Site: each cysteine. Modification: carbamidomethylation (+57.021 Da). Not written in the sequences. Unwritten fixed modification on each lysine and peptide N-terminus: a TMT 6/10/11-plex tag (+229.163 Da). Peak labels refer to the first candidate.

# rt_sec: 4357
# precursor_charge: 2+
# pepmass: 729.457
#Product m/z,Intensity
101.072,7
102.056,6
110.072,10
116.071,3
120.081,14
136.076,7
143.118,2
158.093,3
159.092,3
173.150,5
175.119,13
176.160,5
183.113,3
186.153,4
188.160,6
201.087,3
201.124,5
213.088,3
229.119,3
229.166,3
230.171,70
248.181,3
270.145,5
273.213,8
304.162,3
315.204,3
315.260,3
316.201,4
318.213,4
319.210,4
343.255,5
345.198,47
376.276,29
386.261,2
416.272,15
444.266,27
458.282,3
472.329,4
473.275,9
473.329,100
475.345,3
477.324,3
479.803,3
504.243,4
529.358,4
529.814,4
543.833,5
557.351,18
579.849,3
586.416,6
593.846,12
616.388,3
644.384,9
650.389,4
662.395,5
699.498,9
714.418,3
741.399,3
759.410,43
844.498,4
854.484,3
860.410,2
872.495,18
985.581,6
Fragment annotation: 376.276 y(1) +K | 473.329 y(2) +P | 586.416 y(3) +I | 699.498 y(4) +L | 343.255 b(1) +L | 644.384 b(4) +AET | 759.410 b(5) +D | 872.495 b(6) +L | 985.581 b(7) +I | 741.399 b(5)-H2O | 854.484 b(6)-H2O | 315.260 a(1) | 616.388 a(4) | 844.498 a(6) | 102.056 imm(E) | 230.171 whole tag
Proposed peptide: LAETDLIPK, probability 70% / none of these, probability 30%
Neutral mass: 1456.899 Da

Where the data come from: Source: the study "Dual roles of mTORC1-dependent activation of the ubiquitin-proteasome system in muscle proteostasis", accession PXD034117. Taxon: Mus musculus. Sample details: material: skeletal muscle. The protein sample was treated with trypsin for digestion. MS used: Q Exactive HF.